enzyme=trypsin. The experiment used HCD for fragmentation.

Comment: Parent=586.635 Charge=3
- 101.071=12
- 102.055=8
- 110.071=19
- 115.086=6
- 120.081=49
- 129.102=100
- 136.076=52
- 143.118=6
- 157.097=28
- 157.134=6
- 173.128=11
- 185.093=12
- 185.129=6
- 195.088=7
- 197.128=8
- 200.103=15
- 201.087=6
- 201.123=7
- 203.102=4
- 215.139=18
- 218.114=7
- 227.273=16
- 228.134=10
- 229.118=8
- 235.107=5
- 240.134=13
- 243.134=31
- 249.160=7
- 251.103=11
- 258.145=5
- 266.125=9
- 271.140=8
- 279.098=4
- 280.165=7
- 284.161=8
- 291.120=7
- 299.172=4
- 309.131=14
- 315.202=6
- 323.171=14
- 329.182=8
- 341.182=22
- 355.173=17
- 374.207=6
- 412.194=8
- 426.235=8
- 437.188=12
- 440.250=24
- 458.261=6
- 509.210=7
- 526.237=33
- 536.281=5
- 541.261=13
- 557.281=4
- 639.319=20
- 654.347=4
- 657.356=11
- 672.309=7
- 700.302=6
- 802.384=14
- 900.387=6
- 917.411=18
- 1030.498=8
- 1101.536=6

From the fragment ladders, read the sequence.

The precursor is at m/z 586.635, its charge is 3+, and its neutral mass is 1756.883 Da.

We read the y series from the C-terminus, starting from water plus a proton (19.018):
y2 218.114: +199.096 = a gap that could be A + Q
y3 355.173: +137.059 = H
y4 412.194: +57.021 = G
y5 526.237: +114.043 = N
y6 639.319: +113.082 = L/I
y7 802.384: +163.065 = Y
y8 917.411: +115.027 = D
y9 1030.498: +113.087 = L/I
y10 1101.536: +71.038 = A
Gap between the last y ion and the whole peptide (MH+): 656.35 = residues left unassigned

In the b series, reading runs from the N-terminus and begins at a proton (1.007):
b? 157.097: +156.090 = a gap that could be R, or G + V
b? 258.145: +101.048 = T
b? 458.261: +200.116 = a gap that could be L/I + S, or T + V
b? 657.356: +199.095 = a gap that could be A + Q

Partial sequence: (156.090 Da)T(200.116 Da)(199.095 Da)ALDYLNGH(199.096 Da). Read L as L or I.

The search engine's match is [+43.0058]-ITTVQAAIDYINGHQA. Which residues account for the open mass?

Gap 156.090 -> [+43.0058]-I (156.090)
Gap 200.116 -> TV (200.116)
Gap 199.095 -> QA (199.096)
Gap 199.096 -> QA (199.096)
Its calculated mass is 1756.874 Da, and the precursor gives 1756.883.

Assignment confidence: very likely, 85%
Matched peaks: 129.102 = a1, 136.076 = immonium Y, 526.237 = y5, 157.097 = b1, 440.250 = b4-18, 341.182 = b3-18, 639.319 = y6, 110.071 = immonium H, 917.411 = y8, 355.173 = y3, 200.103 = y2-18, 802.384 = y7, 309.131 = NGH internal, 240.134 = b2-18, 437.188 = NGHQ internal, 185.093 = TT-18 internal, 101.071 = immonium Q, 657.356 = b6, 173.128 = TV-28 internal, 251.103 = DY-28 internal, 228.134 = VQ internal, 266.125 = HQ internal, 412.194 = y4, 229.118 = ID internal, 1030.498 = y9, 271.140 = QAA internal, 329.182 = TVQ internal, 201.123 = TV internal, 509.210 = y5-17, 218.114 = y2, 195.088 = GH internal, 157.134 = AI-28 internal, 900.387 = y8-17, 201.087 = y2-17, 458.261 = b4, 1101.536 = y10, 185.129 = AI internal, 258.145 = b2, 299.172 = VQA internal, 279.098 = DY internal, 203.102 = TT internal